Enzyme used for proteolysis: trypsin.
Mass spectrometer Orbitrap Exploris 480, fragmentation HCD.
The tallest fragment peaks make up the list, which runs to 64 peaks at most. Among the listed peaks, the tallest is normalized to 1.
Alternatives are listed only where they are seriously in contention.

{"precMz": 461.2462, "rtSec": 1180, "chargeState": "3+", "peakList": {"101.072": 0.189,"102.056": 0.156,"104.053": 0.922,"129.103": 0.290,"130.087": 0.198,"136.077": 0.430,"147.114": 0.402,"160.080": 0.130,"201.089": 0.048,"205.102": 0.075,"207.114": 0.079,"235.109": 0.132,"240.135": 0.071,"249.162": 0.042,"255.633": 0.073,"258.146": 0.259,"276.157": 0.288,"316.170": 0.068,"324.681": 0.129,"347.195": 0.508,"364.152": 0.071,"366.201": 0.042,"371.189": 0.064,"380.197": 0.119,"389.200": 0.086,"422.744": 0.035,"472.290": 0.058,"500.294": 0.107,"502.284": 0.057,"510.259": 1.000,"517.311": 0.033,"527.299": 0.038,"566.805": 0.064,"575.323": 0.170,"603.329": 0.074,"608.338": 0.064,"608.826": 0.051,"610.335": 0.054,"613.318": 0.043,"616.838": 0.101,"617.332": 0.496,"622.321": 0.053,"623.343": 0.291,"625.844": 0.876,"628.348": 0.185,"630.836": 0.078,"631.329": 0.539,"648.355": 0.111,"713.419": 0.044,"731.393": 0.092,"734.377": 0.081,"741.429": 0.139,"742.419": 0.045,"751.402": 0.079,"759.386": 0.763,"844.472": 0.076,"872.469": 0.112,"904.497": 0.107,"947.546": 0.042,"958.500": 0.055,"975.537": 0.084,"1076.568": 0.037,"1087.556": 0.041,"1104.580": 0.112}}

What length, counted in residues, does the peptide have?
11 residues.

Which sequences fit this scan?
MTRLEQIYAEK (prob. 99%)

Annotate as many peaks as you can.
y1 147.114
y2 276.157
y3 347.195
y4 510.259
y4++ 255.633
y5 623.343
y6 751.402
y9++ 575.323
y10++ 625.844
b3 389.200
b4 502.284
b5 631.329
b5++ 316.170
b6 759.386
b6++ 380.197
b7 872.469
y1-H2O 129.103
y1-NH3 130.087
y2-H2O 258.146
y6-NH3 734.377
y9-NH3++ 566.805
y10-H2O++ 616.838
y10-NH3++ 617.332
b3-H2O 371.189
b5-H2O 613.318
a2 205.102
a5 603.329
a6 731.393
a7 844.472
internal-AE 201.089
internal-YA-CO 207.114
internal-YA 235.109
internal-YAE 364.152
internal-RLEQ 527.299
Q immonium 101.072
E immonium 102.056
M immonium 104.053
Y immonium 136.077